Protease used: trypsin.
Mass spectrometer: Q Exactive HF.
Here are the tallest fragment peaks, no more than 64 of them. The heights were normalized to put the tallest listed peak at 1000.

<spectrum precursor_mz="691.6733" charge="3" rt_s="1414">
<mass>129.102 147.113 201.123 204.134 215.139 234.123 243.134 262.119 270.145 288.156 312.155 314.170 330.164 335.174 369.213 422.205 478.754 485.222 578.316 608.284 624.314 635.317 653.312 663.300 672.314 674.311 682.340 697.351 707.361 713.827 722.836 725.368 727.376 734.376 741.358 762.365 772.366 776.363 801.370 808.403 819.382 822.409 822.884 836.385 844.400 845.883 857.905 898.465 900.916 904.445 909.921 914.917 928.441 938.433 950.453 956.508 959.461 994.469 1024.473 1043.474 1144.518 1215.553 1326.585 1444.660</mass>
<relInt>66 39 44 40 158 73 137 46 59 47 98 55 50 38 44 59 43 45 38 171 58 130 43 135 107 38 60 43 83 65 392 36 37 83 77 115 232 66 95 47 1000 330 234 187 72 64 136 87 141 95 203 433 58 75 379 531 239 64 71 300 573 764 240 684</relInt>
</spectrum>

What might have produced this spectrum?
LESVTVTQATSHPNWSMGK
Confidence: confident, 99%

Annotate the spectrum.
147.113 -> y1; 204.134 -> y2; 335.174 -> y3; 422.205 -> y4; 608.284 -> y5; 819.382 -> y7; 1043.474 -> y9; 1144.518 -> y10; 1215.553 -> y11; 672.314 -> y12++; 1444.660 -> y13; 722.836 -> y13++; 772.366 -> y14++; 822.884 -> y15++; 243.134 -> b2; 330.164 -> b3; 129.102 -> y1-H2O; 801.370 -> y7-H2O; 938.433 -> y8-H2O; 1326.585 -> y12-NH3; 663.300 -> y12-H2O++; 713.827 -> y13-H2O++; 312.155 -> b3-H2O; 215.139 -> a2; 201.123 -> VT internal; 270.145 -> SVT-H2O internal; 288.156 -> SVT internal

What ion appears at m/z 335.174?
At m/z 335.174 the ion is y3, which denotes the last 3 residues (MGK), charge 1+.

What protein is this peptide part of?
1-deoxy-D-xylulose-5-phosphate reductoisomerase (PPAR00522_LOCUS13279, A0A7S0YID7, Polytomella parva), residues 241 to 259.

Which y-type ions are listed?
y1, y2, y3, y4, y5, y7, y9, y10, y11, y12, y13, y14 and y15.

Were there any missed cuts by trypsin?
No missed sites.